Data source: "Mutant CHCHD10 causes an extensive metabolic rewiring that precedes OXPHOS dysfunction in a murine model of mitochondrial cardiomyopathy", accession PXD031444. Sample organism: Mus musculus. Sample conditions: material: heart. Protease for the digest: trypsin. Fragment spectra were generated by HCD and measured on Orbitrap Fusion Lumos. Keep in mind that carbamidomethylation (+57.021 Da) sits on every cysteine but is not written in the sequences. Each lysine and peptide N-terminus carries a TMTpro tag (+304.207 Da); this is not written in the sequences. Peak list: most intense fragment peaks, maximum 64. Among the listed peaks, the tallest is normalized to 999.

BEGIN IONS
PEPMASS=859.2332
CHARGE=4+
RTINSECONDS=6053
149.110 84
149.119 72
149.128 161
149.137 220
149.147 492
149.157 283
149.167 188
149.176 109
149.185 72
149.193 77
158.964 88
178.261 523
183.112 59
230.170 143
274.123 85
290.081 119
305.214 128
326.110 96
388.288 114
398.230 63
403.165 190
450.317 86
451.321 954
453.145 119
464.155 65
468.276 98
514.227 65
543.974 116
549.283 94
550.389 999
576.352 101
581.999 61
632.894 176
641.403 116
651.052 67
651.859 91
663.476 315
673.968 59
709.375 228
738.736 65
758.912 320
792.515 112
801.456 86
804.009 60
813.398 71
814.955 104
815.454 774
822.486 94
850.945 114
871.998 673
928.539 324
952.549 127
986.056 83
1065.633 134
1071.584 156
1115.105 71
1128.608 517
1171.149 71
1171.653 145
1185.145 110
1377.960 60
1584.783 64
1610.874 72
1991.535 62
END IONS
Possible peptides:
* EDYTGKDVLILGGGDGGILCEIVK (99%)
PTMs: only the fixed ones
Precursor mass error: +1.2 ppm
Cleavages seen: 16 of 23
Organism: Mus musculus
Measured neutral mass: 3432.904 Da
Order taken from the database: E1-D2, Y3-T4, G5-K6, G12-D15
Labelled peaks: y1 at 451.321 | y2 at 550.389 | y3 at 663.476 | y4 at 792.515 | y5 at 952.549 | y6 at 1065.633 | b2 at 549.283 | b4 at 813.398 | b6++ at 651.859 | b7++ at 709.375 | b8++ at 758.912 | b9++ at 815.454 | b10++ at 871.998 | b11++ at 928.539 | b15++ at 1071.584 | b17++ at 1128.608 | b18++ at 1185.145 | internal-LC at 274.123 | internal-CE at 290.081 | internal-LCE at 403.165 | tag ion at 305.214